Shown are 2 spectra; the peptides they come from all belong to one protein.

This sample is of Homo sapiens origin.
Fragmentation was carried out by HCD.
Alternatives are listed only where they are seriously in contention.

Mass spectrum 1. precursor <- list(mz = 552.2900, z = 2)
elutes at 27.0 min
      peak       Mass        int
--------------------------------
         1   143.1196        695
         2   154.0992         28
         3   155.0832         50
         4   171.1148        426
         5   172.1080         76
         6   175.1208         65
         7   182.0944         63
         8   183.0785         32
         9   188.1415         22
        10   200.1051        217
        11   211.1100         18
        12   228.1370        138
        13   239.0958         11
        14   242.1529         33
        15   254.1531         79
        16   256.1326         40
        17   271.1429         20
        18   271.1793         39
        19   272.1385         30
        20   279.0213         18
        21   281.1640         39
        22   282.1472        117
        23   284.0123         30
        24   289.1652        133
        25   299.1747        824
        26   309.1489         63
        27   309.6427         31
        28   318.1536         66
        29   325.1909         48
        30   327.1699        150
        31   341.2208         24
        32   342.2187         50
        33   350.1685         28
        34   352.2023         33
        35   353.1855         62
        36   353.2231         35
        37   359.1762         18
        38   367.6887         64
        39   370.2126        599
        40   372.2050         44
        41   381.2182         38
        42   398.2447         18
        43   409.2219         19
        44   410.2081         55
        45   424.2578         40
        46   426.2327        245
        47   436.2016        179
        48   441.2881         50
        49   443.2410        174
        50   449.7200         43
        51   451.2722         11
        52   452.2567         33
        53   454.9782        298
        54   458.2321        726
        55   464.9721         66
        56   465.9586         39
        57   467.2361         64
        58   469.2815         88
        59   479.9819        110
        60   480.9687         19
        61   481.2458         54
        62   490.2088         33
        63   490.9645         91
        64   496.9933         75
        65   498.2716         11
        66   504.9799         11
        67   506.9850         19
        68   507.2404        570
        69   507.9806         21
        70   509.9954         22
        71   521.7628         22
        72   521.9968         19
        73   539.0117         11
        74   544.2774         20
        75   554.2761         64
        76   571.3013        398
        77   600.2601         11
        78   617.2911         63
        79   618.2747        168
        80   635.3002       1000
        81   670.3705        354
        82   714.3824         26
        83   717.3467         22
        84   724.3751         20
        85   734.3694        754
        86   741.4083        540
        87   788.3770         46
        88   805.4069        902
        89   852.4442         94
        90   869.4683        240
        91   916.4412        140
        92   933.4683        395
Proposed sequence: AVQAVQAM(+15.99)NR
Probability correct: 99%
Fragment assignments: [(635.3002, "y5"), (805.4069, "y7"), (299.1747, "b3"), (734.3694, "y6"), (143.1196, "a2"), (370.2126, "b4"), (507.2404, "y4"), (741.4083, "y7-CH4SO"), (171.1148, "b2"), (571.3013, "y5-CH4SO"), (933.4683, "y8"), (670.3705, "y6-CH4SO"), (869.4683, "y8-CH4SO"), (200.1051, "internal QA"), (436.2016, "y3"), (443.2410, "y4-CH4SO"), (618.2747, "y5-NH3"), (916.4412, "y8-NH3"), (228.1370, "internal VQ"), (289.1652, "y2"), (282.1472, "b3-NH3"), (469.2815, "b5"), (172.1080, "internal QA-CO"), (318.1536, "y5^2+"), (175.1208, "y1"), (467.2361, "y8^2+"), (367.6887, "y6^2+"), (353.1855, "b4-NH3"), (342.2187, "a4"), (441.2881, "a5"), (788.3770, "y7-NH3"), (372.2050, "y3-CH4SO"), (281.1640, "b3-H2O"), (271.1793, "a3"), (490.2088, "y4-NH3"), (352.2023, "b4-H2O"), (452.2567, "b5-NH3"), (309.6427, "y5-NH3^2+"), (272.1385, "y2-NH3"), (717.3467, "y6-NH3"), (359.1762, "y6-NH3^2+"), (398.2447, "internal VQAV"), (451.2722, "b5-H2O")]

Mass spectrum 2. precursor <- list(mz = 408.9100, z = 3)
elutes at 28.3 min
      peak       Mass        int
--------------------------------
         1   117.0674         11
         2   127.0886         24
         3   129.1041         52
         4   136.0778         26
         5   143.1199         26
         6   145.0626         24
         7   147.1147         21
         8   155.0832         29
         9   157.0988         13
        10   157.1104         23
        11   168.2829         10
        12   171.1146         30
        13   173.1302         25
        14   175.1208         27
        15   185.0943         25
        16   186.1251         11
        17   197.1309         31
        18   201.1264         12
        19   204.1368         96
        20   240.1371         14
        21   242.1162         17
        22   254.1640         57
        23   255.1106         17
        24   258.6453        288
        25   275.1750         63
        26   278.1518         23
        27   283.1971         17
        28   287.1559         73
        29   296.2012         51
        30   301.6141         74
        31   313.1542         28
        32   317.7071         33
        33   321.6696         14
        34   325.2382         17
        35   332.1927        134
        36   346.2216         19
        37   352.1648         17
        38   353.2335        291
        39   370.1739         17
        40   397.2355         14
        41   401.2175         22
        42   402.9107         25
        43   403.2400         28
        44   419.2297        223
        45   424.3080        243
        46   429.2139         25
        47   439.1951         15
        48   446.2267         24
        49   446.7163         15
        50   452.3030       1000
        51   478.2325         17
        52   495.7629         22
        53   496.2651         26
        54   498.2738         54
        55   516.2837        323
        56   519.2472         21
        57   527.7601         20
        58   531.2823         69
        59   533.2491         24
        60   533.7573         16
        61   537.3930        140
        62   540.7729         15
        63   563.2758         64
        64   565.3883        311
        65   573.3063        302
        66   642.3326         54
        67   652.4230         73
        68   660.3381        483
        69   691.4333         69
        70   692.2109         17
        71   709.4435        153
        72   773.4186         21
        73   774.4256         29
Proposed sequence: RPVVLSGPSGAGK
Probability correct: 99%
Fragment assignments: [(452.3030, "b4"), (660.3381, "y8"), (516.2837, "y6"), (565.3883, "b5"), (573.3063, "y7"), (353.2335, "b3"), (258.6453, "y6^2+"), (424.3080, "a4"), (419.2297, "y5"), (709.4435, "b7"), (537.3930, "a5"), (332.1927, "y4"), (204.1368, "y2"), (287.1559, "y7^2+"), (652.4230, "b6"), (691.4333, "b7-H2O"), (275.1750, "y3"), (254.1640, "b2"), (498.2738, "y6-H2O"), (642.3326, "y8-H2O"), (129.1041, "y1-H2O"), (296.2012, "internal PVV"), (317.7071, "b6-H2O^2+"), (197.1309, "internal PV"), (155.0832, "internal GP"), (313.1542, "internal PSGA"), (403.2400, "precursor-NH3^3+"), (402.9107, "precursor-H2O^3+"), (173.1302, "internal LS-CO"), (185.0943, "internal PS"), (127.0886, "internal GP-CO"), (145.0626, "internal SG"), (278.1518, "y7-H2O^2+"), (401.2175, "y5-H2O"), (773.4186, "y9"), (147.1147, "y1"), (346.2216, "b7-H2O^2+"), (370.1739, "internal PSGAG"), (283.1971, "b5^2+"), (325.2382, "a3"), (242.1162, "internal SGP"), (321.6696, "y8-H2O^2+"), (157.0988, "internal PS-CO"), (201.1264, "internal LS"), (117.0674, "internal SG-CO"), (186.1251, "y2-H2O")]

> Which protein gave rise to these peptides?
Guanylate kinase (GUK1, Q16774).

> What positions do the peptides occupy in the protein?
RPVVLSGPSGAGK (5-17), AVQAVQAMNR (87-96).

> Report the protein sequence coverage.
12% of the protein: 23 of 197 residues.